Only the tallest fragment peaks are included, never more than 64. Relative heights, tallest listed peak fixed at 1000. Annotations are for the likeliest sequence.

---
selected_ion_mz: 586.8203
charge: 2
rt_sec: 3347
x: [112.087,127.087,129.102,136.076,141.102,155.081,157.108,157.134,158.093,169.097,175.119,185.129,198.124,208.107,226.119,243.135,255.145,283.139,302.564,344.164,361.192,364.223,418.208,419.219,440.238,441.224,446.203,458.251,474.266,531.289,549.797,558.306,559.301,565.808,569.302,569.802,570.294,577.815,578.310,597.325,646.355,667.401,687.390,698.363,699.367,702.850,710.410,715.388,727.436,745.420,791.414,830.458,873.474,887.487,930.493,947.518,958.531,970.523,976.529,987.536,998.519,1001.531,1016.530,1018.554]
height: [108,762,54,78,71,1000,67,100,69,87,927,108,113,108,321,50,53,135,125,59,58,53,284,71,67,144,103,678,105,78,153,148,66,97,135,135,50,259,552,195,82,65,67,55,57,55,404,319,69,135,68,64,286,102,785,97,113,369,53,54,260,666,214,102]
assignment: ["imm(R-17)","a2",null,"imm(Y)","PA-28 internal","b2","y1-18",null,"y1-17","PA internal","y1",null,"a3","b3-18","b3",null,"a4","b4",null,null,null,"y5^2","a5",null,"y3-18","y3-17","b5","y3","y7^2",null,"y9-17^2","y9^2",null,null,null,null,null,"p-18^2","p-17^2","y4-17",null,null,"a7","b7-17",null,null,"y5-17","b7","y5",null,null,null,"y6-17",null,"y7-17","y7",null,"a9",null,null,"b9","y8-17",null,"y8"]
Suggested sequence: GPAGYLRPWR (confident)
Modifications: none; Chemical formula: C55H81N17O12; Share of listed intensity explained: 82%; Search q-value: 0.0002; Taxon: Tenebrio molitor; Residues the ladder does not order: L6-R7, P8-W9

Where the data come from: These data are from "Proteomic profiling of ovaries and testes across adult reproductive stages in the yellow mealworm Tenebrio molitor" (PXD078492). Sampled organism(s): Tenebrio molitor. The sample: material: ovary; time: 1 days post-eclosion. The digest was prepared with trypsin. Acquisition: HCD on Q Exactive HF.